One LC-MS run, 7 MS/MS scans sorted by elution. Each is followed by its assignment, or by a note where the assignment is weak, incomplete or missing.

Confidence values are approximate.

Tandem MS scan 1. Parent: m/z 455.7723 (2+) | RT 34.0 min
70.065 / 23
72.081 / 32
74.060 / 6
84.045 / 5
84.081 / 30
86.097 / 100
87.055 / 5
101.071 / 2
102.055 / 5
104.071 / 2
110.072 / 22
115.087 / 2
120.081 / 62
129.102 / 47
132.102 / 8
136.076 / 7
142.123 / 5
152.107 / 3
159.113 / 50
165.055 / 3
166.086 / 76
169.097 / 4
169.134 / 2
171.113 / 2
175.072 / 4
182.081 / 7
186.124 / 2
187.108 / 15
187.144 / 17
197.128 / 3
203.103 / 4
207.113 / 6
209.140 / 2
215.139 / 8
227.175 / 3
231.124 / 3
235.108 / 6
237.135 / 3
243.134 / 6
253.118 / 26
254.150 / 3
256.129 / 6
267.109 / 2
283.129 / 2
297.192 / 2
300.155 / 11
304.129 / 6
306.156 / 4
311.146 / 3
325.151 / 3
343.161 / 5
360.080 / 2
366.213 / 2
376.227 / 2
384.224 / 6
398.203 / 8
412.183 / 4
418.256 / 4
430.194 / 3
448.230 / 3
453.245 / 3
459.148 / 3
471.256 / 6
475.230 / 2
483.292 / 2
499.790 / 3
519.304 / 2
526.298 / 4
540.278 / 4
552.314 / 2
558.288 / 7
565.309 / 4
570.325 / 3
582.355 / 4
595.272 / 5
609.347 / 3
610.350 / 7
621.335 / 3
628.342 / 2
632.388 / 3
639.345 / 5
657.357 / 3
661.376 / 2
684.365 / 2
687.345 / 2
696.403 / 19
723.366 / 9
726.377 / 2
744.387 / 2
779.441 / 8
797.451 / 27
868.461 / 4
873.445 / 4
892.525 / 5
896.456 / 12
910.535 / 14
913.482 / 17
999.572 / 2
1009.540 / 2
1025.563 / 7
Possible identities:
- LTGIKHEL [80%]
Assigned peaks: 86.097 (imm. L/I), 84.081 (imm. K-NH3), 797.451 (y7), 110.072 (imm. H), 696.403 (y6), 187.144 (a2), 910.535 (prec), 132.102 (y1), 215.139 (b2), 398.203 (y3), 779.441 (b7), 74.060 (imm. T), 243.134 (y2-H2O), 84.045 (imm. E-H2O), 102.055 (imm. E), 526.298 (y4), 632.388 (b6-H2O), 254.150 (b3-H2O), 197.128 (b2-H2O)
Probably co-isolated: SVKPASSSF (2+), giving 166.086 (y1), 187.108 (b2), 253.118 (y2), 483.292 (b5), 570.325 (b6), 595.272 (y6), 657.357 (b7), 723.366 (y7), 744.387 (b8)

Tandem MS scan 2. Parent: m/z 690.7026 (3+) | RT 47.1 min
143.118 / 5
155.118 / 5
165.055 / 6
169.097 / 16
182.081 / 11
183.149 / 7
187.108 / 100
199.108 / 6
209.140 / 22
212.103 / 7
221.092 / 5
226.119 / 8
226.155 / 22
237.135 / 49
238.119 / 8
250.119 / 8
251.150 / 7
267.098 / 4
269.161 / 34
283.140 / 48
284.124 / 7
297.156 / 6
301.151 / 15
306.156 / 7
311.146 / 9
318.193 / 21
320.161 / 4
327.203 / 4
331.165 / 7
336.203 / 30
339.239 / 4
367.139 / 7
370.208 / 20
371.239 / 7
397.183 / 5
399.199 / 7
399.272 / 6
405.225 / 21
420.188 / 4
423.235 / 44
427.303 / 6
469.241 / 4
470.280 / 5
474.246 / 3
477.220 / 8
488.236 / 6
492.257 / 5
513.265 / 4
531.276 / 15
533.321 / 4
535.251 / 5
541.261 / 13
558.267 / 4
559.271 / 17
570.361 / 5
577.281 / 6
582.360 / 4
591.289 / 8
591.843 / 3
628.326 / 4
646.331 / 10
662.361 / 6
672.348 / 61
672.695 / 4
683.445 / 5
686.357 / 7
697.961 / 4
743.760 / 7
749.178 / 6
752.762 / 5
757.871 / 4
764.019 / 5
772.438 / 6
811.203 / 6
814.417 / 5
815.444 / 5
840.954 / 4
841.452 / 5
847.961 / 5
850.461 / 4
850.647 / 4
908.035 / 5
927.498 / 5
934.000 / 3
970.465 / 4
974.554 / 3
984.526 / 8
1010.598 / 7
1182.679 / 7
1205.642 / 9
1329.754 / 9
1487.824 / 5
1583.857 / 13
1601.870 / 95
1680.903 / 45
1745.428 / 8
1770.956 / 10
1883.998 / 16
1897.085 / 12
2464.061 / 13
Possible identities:
- KVDKVIQAQTAFSANPANPA [90%]
Calculated mass: 2069.0906 Da
Species: Homo sapiens
Assigned peaks: 187.108 (y2), 1601.870 (b15), 283.140 (y3-H2O), 1680.903 (b16-H2O), 169.097 (y2-H2O), 1883.998 (b18), 301.151 (y3), 1583.857 (b15-H2O), 1329.754 (b12), 1182.679 (b11), 284.124 (y3-NH3), 1010.598 (b9), 570.361 (b5), 841.452 (b16-NH3²⁺), 683.445 (b6), 397.183 (internal NPAN), 1487.824 (b14), 469.241 (y5), 840.954 (b16-H2O²⁺), 420.188 (internal FSAN), 320.161 (internal TAF), 591.843 (b11²⁺)

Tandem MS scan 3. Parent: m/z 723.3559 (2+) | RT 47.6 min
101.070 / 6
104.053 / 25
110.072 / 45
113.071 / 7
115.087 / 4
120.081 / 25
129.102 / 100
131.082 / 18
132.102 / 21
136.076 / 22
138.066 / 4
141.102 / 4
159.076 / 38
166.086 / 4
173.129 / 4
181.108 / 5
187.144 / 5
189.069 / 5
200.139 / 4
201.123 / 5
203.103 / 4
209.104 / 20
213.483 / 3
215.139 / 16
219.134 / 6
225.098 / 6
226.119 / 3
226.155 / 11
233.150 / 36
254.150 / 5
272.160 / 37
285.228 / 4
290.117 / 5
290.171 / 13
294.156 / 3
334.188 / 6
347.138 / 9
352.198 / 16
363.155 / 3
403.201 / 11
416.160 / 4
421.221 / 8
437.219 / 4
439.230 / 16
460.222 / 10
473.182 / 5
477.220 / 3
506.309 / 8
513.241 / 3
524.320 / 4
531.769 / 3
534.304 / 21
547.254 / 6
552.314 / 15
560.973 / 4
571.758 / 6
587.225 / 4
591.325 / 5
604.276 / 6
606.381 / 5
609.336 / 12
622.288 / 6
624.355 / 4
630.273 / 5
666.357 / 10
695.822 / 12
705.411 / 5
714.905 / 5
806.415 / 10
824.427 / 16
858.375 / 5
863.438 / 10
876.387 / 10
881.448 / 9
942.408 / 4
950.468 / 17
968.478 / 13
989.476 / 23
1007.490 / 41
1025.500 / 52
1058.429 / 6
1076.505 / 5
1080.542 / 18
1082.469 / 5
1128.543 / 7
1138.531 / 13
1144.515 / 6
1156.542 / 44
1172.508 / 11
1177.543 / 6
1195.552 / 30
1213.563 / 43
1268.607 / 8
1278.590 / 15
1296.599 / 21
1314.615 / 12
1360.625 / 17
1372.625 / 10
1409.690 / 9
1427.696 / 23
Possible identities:
- LTHSLGGGTGSGMGTL [99%]
Calculated mass: 1444.6980 Da
Assigned peaks: 1025.500 (b12), 110.072 (imm. H), 1156.542 (b13), 1213.563 (b14), 1007.490 (y12), 159.076 (internal GT), 272.160 (y3-H2O), 233.150 (y2), 1195.552 (b14-H2O), 104.053 (imm. M), 989.476 (y12-H2O), 132.102 (y1), 1296.599 (b15-H2O), 534.304 (b5-H2O), 131.082 (internal GT-CO), 950.468 (b11-H2O), 439.230 (b4), 215.139 (b2), 824.427 (b9), 352.198 (b3), 552.314 (b5), 968.478 (b11), 1138.531 (b13-H2O), 290.171 (y3), 1314.615 (b15), 609.336 (b6), 403.201 (y4-H2O), 876.387 (y11-H2O), 806.415 (b9-H2O), 863.438 (b10-H2O), 666.357 (b7), 460.222 (y5-H2O), 881.448 (b10), 347.138 (internal GMGT), 421.221 (b4-H2O), 1128.543 (a13), 604.276 (y7-H2O), 622.288 (y7), 225.098 (internal HS), 334.188 (b3-H2O), 547.254 (y6-H2O), 189.069 (internal GM), 1076.505 (y13-H2O), 201.123 (internal SL), 591.325 (b6-H2O), 187.144 (a2), 290.117 (internal MGT), 173.129 (internal SL-CO), 524.320 (a5)

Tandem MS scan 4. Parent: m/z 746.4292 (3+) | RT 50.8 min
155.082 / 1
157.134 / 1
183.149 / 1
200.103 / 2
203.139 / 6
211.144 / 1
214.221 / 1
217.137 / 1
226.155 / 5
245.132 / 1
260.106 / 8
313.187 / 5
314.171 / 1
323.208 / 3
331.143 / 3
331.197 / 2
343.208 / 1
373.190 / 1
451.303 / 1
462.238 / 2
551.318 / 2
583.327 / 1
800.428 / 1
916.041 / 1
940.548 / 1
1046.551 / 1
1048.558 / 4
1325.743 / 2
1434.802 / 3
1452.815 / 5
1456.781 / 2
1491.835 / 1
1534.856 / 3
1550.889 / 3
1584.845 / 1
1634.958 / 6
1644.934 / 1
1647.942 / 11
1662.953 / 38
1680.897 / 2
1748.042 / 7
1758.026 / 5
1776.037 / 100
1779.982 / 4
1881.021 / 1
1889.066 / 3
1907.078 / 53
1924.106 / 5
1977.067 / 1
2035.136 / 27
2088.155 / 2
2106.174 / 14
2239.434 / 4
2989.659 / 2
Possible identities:
- KPPKPVSKMRMATPLLMQAL [90%]
Calculated mass: 2236.2622 Da
Species: Homo sapiens
Assigned peaks: 1776.037 (b16), 1907.078 (b17), 1662.953 (b15), 2035.136 (b18), 2106.174 (b19), 260.106 (internal MQ), 1748.042 (a16), 1634.958 (a15), 203.139 (y2), 1758.026 (b16-H2O), 226.155 (b2), 313.187 (y3-H2O), 1452.815 (b13), 1434.802 (b13-H2O), 1889.066 (b17-H2O), 323.208 (b3), 331.143 (internal MQA), 331.197 (y3), 2088.155 (b19-H2O), 200.103 (internal QA), 462.238 (y4), 314.171 (y3-NH3), 217.137 (internal LM-CO), 211.144 (internal PL), 373.190 (internal LMQ), 245.132 (internal LM), 1644.934 (b15-H2O), 451.303 (b4), 183.149 (internal PL-CO), 583.327 (internal PLLMQ)

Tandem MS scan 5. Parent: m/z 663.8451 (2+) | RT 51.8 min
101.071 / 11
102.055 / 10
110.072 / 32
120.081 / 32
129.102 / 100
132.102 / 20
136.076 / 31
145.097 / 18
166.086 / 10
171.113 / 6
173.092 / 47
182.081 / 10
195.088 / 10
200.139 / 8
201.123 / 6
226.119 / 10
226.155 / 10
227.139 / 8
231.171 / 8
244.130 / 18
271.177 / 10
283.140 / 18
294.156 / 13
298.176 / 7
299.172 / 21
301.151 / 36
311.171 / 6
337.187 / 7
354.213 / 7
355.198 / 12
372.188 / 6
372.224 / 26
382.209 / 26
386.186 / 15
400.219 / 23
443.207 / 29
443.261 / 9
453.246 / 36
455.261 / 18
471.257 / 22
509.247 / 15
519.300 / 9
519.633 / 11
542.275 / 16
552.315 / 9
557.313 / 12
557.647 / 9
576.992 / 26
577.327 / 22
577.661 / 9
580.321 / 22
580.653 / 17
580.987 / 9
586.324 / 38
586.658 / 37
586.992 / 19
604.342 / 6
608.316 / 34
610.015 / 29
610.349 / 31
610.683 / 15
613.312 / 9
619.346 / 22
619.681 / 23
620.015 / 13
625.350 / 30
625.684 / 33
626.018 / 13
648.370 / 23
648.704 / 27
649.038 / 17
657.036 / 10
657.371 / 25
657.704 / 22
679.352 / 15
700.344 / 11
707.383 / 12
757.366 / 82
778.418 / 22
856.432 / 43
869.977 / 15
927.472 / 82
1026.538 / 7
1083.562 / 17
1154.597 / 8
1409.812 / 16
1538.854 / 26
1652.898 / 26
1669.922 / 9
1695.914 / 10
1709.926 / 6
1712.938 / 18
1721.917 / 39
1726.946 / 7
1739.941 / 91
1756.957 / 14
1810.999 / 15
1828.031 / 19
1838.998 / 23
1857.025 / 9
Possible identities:
- TAAGVAVGSAVGHVM [99%]
Calculated mass: 1325.6762 Da
Species: Homo sapiens
Assigned peaks: 927.472 (y10), 757.366 (y8), 173.092 (b2), 856.432 (y9), 301.151 (b4), 453.246 (b6-H2O), 110.072 (imm. H), 443.207 (y4), 382.209 (b5-H2O), 372.224 (a5), 400.219 (b5), 471.257 (b6), 299.172 (internal AAGV), 145.097 (a2), 244.130 (b3), 283.140 (b4-H2O), 1083.562 (y12), 542.275 (y5), 386.186 (y3), 294.156 (internal VGH), 700.344 (y7), 226.119 (b3-H2O), 613.312 (y6), 552.315 (b7-H2O), 443.261 (a6), 1154.597 (y13), 1026.538 (y11)

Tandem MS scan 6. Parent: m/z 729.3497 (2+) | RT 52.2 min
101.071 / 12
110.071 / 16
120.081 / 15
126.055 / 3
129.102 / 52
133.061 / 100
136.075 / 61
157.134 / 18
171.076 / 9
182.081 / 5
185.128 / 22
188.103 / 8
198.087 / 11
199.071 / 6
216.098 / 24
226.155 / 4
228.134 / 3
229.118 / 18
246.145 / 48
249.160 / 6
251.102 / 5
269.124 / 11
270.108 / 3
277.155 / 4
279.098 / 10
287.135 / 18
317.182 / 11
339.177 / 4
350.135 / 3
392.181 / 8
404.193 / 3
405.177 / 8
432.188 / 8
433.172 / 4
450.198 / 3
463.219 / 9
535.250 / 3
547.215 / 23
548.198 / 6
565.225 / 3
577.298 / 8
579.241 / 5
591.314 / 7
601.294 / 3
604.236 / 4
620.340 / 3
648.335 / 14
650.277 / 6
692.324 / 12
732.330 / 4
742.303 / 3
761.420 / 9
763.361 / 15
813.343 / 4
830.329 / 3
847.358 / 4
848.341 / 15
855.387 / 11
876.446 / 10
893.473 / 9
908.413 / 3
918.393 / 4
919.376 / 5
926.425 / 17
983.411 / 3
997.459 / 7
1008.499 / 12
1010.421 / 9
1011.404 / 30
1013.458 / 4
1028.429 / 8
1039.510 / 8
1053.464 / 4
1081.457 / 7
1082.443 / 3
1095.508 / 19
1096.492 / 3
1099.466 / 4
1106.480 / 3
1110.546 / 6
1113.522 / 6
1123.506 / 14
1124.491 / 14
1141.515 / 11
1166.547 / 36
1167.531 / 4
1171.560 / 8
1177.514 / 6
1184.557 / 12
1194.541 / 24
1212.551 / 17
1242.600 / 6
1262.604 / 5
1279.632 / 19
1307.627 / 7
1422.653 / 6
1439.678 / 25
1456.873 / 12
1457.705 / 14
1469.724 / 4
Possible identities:
- QSAYDGKDYIALN [99%]
Calculated mass: 1456.6834 Da
Species: Homo sapiens
Assigned peaks: 133.061 (y1), 136.075 (imm. Y), 246.145 (y2), 1011.404 (b9-NH3), 216.098 (b2), 1194.541 (b11-H2O), 547.215 (b5-H2O), 185.128 (internal IA), 157.134 (internal IA-CO), 287.135 (b3), 229.118 (y2-NH3), 1212.551 (b11), 848.341 (b8-NH3), 1124.491 (b10-NH3), 1123.506 (b10-H2O), 101.071 (a1), 1008.499 (y9), 1184.557 (a11), 1141.515 (b10), 198.087 (b2-H2O), 317.182 (y3), 269.124 (b3-H2O), 876.446 (y8-NH3), 279.098 (internal YD), 463.219 (internal DYIA), 893.473 (y8), 1010.421 (b9-H2O), 1028.429 (b9), 188.103 (a2), 392.181 (internal DYI), 432.188 (b4-H2O), 1171.560 (y10), 1307.627 (b12-H2O), 249.160 (internal YI-CO), 1242.600 (y11), 1113.522 (a10), 548.198 (b5-NH3), 199.071 (b2-NH3), 251.102 (internal YD-CO), 277.155 (internal YI), 732.330 (b7-H2O), 433.172 (b4-NH3), 847.358 (b8-H2O), 604.236 (b6-H2O), 450.198 (b4), 350.135 (internal AYD), 270.108 (b3-NH3), 565.225 (b5), 228.134 (y2-H2O)

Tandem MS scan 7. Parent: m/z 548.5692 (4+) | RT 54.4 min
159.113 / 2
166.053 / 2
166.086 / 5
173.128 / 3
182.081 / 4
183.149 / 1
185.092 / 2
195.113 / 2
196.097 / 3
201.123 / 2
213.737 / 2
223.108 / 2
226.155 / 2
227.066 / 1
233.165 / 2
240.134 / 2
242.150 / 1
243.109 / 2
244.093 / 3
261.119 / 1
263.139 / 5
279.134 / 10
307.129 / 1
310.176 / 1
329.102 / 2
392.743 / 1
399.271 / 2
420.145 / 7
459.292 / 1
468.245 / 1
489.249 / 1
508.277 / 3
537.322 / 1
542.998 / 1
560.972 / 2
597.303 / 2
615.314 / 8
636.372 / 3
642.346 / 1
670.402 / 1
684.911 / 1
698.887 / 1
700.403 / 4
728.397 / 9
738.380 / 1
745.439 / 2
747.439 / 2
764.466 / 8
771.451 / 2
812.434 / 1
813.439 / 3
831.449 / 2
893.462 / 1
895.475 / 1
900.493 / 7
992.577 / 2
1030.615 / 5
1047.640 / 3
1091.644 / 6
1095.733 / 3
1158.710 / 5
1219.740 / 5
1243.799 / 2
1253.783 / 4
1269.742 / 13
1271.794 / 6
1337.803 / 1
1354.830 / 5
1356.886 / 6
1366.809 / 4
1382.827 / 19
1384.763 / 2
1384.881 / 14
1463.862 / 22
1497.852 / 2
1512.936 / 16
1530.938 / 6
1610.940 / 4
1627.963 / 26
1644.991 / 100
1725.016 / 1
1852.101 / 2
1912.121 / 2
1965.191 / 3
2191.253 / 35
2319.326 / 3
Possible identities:
- (pyro)-QDIKFLPFKVVEKKTKPY [99%]
Calculated mass: 2190.2453 Da
Species: Homo sapiens
Assigned peaks: 2191.253 (prec), 1463.862 (y12), 279.134 (y2), 728.397 (b6), 764.466 (y6), 615.314 (b5), 1091.644 (y9), 1219.740 (y10), 182.081 (y1), 700.403 (a6), 1366.809 (y11), 636.372 (y5), 508.277 (y4), 1965.191 (y16), 597.303 (b5-H2O), 1852.101 (y15), 992.577 (y8), 747.439 (y6-NH3), 227.066 (b2), 310.176 (y5-NH3²⁺), 537.322 (y9-H2O²⁺), 468.245 (b4)

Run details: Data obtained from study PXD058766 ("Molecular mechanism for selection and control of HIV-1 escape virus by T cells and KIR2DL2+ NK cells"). The study covers Homo sapiens and Human immunodeficiency virus 1. Experimental condition: strain: CD4.221-C*12:02; material: B lymphoblastoid cells; treatment: HIV-1 NL4-3 PolV472A infection; genotype: virus Pol V472A mutant; time: 3 days post infection; extract: HLA class I peptides (W6/32 immunoprecipitation); fraction: even fraction pool. Prep note: protease digestion skipped. Mass spectrometer: Q Exactive HF.